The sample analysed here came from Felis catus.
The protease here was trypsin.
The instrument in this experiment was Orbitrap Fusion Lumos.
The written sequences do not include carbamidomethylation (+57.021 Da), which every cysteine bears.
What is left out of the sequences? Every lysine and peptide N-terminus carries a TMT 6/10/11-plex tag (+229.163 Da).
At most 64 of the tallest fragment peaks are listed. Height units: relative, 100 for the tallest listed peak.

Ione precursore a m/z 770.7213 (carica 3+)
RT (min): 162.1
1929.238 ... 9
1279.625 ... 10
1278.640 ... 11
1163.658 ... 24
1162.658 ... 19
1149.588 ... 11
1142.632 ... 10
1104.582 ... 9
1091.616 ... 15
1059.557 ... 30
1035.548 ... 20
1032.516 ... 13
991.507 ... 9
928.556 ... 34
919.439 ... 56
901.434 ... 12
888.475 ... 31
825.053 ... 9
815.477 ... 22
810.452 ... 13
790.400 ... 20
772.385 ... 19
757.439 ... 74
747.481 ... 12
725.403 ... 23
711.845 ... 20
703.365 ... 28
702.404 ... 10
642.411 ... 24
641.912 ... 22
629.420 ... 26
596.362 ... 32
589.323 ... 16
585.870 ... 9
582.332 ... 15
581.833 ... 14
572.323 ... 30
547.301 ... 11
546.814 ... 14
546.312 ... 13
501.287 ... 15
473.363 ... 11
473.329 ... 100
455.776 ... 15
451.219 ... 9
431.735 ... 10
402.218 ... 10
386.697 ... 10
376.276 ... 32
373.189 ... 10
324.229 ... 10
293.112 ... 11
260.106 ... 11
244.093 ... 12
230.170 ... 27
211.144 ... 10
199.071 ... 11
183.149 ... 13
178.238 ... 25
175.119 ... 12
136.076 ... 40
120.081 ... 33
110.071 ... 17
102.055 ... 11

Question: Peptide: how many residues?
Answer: The peptide has 18 residues.

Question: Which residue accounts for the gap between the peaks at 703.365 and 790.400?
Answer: Delta = 87.035; match: serine (S) (residue mass 87.032).

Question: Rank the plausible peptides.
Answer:
#1 GDVAMSEIENFMPLLMQR, probability 0.99

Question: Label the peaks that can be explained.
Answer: 175.119 y1 | 547.301 y4 | 757.439 y6 | 888.475 y7 | 1035.548 y8 | 1149.588 y9 | 1278.640 y10 | 402.218 b2 | 501.287 b3 | 572.323 b4 | 703.365 b5 | 790.400 b6 | 919.439 b7 | 1032.516 b8 | 772.385 b6-18 | 901.434 b7-18 | 324.229 internal PLL | 373.189 internal LMQ | 102.055 E immonium | 120.081 F immonium | 230.170 tag ion

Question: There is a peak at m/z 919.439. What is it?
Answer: At m/z 919.439 the ion is b7, which denotes the first 7 residues (GDVAMSE), charge 1+.

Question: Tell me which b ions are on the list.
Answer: b2, b3, b4, b5, b6, b7 and b8.

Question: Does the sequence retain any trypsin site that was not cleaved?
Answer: Missed sites: 0.